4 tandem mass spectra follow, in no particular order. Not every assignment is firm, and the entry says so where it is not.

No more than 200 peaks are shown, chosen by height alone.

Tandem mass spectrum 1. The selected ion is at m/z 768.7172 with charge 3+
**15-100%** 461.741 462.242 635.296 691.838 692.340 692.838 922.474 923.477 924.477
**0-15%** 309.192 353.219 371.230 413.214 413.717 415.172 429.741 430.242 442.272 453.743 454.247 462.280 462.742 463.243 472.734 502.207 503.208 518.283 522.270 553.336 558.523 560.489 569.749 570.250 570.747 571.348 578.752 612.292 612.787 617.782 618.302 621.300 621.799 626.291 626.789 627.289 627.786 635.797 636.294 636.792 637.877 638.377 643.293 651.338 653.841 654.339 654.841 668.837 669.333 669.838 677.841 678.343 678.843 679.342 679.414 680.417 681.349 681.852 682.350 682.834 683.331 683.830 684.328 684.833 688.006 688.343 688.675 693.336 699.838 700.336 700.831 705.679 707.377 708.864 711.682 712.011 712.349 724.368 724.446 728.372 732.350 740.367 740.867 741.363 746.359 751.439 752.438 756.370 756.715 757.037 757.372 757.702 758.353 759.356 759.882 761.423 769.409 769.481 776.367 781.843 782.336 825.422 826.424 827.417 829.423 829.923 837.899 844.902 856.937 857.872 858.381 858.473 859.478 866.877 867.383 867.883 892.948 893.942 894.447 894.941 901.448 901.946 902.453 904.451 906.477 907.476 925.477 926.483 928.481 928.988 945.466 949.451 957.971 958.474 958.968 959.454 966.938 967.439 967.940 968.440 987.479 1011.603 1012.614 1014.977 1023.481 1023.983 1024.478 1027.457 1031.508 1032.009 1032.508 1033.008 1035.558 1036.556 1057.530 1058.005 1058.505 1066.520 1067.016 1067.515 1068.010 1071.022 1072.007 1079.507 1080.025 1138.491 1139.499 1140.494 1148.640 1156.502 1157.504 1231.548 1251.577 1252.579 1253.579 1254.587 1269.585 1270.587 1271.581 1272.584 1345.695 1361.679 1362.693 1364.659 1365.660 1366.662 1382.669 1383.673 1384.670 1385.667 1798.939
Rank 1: ELFQEMNIELIPPYM(+15.99)IASK and a sodium ion in place of a proton (+21.982 Da), position not fixed by the fragments (uncertain, 40%)
Peak annotations: 922.474 y8, 923.477 y8 M+1, 461.741 y8 2+, 462.242 y8 2+ M+1, 924.477 y8 M+2, 1382.669 b11, 1383.673 b11 M+1, 1269.585 b10, 1251.577 b10-H2O, 462.742 y8 2+ M+2, 1252.579 b10-H2O M+1, 1270.587 b10 M+1, 1384.670 b11 M+2, 1364.659 b11-H2O, 1365.660 b11-H2O M+1, 1032.009 y17 2+ M+1, 1031.508 y17 2+, 825.422 y7, 925.477 y8 M+3, 429.741 y8-CH4SO 2+, 1138.491 b9-H2O, 1032.508 y17 2+ M+2, 1271.581 b10 M+2, 1253.579 b10-H2O M+2, 958.474 y16 2+ M+1, 1366.662 b11-H2O M+2, 1385.667 b11 M+3, 688.343 y17 3+ M+1, 1035.558 y9, 1139.499 b9-H2O M+1, 826.424 y7 M+1, 1156.502 b9, 829.423 y14 2+, 957.971 y16 2+, 1033.008 y17 2+ M+3, 893.942 y15 2+, 894.447 y15 2+ M+1, 463.243 y8 2+ M+3, 958.968 y16 2+ M+2, 1036.556 y9 M+1, 518.283 y9 2+, 688.675 y17 3+ M+2, 430.242 y8-CH4SO 2+ M+1, 829.923 y14 2+ M+1, 894.941 y15 2+ M+2, 413.214 y7 2+, 1148.640 y10, 688.006 y17 3+, 1272.584 b10 M+3, 1157.504 b9 M+1, 761.423 y7-CH4SO, 858.473 y8-CH4SO, 618.302 int PPYM(+15.99)I, 1140.494 b9-H2O M+2, 728.372 y6, 859.478 y8-CH4SO M+1, 413.717 y7 2+ M+1, 1254.587 b10-H2O M+3

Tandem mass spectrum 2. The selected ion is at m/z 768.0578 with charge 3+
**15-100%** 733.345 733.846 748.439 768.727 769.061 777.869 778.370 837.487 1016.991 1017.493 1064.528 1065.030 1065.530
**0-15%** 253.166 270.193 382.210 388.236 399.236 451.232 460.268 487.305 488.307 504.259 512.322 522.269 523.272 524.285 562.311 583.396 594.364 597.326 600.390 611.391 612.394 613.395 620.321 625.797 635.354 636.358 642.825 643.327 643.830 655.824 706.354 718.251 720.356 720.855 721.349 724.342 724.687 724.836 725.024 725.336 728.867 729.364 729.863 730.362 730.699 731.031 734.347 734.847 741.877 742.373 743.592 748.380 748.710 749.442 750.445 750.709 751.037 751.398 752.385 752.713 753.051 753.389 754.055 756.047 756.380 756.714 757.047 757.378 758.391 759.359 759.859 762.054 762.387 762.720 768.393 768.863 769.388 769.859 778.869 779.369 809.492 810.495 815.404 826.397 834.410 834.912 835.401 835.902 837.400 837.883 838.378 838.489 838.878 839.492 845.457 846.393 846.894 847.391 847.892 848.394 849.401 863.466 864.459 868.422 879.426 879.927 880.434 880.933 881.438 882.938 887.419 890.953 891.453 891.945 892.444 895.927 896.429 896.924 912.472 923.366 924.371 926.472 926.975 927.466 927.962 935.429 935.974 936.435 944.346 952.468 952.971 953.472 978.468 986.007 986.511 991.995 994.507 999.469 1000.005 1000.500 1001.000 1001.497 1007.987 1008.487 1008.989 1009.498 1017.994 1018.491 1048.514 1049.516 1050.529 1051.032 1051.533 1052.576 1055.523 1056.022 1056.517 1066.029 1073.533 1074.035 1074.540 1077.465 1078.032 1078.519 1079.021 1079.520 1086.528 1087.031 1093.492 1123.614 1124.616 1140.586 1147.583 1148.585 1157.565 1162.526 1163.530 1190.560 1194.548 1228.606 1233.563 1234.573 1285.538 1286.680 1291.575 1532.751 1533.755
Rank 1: unknown

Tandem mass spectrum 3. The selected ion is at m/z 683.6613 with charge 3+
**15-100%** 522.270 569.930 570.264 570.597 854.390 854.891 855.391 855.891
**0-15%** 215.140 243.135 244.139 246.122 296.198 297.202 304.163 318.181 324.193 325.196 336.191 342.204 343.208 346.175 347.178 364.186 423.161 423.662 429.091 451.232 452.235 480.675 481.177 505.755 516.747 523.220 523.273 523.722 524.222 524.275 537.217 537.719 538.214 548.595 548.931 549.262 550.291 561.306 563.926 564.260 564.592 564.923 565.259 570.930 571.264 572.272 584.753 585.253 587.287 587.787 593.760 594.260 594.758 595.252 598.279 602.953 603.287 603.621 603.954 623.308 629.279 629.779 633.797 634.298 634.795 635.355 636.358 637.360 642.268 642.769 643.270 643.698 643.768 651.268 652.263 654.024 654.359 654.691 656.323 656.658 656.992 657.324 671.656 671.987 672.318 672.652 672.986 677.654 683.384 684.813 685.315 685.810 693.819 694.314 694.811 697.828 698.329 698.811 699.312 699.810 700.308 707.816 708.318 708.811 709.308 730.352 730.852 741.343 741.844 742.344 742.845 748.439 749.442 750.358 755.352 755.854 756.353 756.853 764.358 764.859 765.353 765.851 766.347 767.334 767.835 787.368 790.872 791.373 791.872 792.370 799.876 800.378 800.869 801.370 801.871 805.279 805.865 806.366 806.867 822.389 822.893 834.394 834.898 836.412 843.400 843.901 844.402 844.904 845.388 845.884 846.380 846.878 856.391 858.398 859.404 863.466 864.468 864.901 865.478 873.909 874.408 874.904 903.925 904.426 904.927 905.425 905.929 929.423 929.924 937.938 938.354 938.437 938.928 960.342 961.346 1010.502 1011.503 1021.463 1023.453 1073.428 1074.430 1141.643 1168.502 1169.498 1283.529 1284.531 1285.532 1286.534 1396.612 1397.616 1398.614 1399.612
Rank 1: ELVPESQAYM(+15.99)DLLAFER + a sodium ion in place of a proton (+21.982 Da) (site open) (probable, 90%)
Peak annotations: 854.390 y14 2+, 854.891 y14 2+ M+1, 569.930 y14 3+, 570.264 y14 3+ M+1, 855.391 y14 2+ M+2, 570.597 y14 3+ M+2, 855.891 y14 2+ M+3, 522.270 y4, 635.355 y5, 570.930 y14 3+ M+3, 903.925 y15 2+, 904.426 y15 2+ M+1, 451.232 y3, 904.927 y15 2+ M+2, 602.953 y15 3+, 342.204 b3, 636.358 y5 M+1, 1283.529 b11-H2O, 523.273 y4 M+1, 603.287 y15 3+ M+1, 324.193 b3-H2O, 243.135 b2, 603.621 y15 3+ M+2, 1284.531 b11-H2O M+1, 905.425 y15 2+ M+3, 1396.612 b12-H2O, 863.466 y7, 452.235 y3 M+1, 1397.616 b12-H2O M+1, 805.865 y13 2+, 806.366 y13 2+ M+1, 845.388 y14-H2O 2+, 845.884 y14-H2O 2+ M+1, 748.439 y6, 1285.532 b11-H2O M+2, 846.380 y14-H2O 2+ M+2, 603.954 y15 3+ M+3, 343.208 b3 M+1, 304.163 y2, 637.360 y5 M+2, 1398.614 b12-H2O M+2, 505.755 y8 2+, 864.468 y7 M+1, 318.181 y5 2+, 846.878 y14-H2O 2+ M+3, 858.398 b8-H2O, 524.275 y4 M+2, 1010.502 y8, 325.196 b3-H2O M+1, 587.287 y9 2+, 215.140 a2, 1021.463 b9-H2O, 806.867 y13 2+ M+2, 1168.502 b10-H2O, 787.368 b7-H2O, 730.852 y12 2+ M+1, 587.787 y9 2+ M+1, 1011.503 y8 M+1, 1286.534 b11-H2O M+3, 730.352 y12 2+, 244.139 b2 M+1, 1399.612 b12-H2O M+3, 749.442 y6 M+1, 677.654 precursor-H2O 3+, 822.389 y14-CH4SO 2+, 859.404 b8-H2O M+1, 1169.498 b10-H2O M+1, 865.478 y7 M+2

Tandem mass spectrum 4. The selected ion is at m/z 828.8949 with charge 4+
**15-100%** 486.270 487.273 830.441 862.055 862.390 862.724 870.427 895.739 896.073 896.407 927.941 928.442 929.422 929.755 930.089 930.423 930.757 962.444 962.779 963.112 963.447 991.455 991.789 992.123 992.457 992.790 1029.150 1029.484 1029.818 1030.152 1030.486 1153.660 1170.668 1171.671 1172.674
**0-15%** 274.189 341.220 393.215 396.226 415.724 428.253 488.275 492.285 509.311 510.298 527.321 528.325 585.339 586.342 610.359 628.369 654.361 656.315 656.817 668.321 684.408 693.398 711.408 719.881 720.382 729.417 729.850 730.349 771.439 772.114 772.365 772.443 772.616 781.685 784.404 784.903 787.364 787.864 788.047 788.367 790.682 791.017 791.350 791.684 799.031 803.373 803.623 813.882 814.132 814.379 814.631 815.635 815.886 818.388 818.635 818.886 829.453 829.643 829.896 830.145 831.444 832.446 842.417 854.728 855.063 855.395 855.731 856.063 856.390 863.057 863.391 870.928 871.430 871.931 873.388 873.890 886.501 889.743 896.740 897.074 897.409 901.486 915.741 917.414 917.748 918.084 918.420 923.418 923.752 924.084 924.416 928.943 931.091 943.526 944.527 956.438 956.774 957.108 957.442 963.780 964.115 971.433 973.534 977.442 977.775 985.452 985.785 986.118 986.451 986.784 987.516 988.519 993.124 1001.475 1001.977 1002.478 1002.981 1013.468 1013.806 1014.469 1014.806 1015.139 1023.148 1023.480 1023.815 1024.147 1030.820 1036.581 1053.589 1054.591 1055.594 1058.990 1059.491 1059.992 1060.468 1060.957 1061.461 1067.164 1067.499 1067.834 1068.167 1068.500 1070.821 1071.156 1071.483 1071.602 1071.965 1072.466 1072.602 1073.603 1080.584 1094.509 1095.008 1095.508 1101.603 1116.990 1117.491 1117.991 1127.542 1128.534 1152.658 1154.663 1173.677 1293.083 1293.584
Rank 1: none found

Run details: Sample: Mus musculus. Sample details: strain: mouse embryonic stem cells; material: nuclear extract; treatment: DSSO cross-linking; extract: anti-ARID1A immunoprecipitation, high-pH reversed-phase fractionated. Digestion: trypsin. The spectra come from Orbitrap Fusion Lumos, and fragmentation was by CID.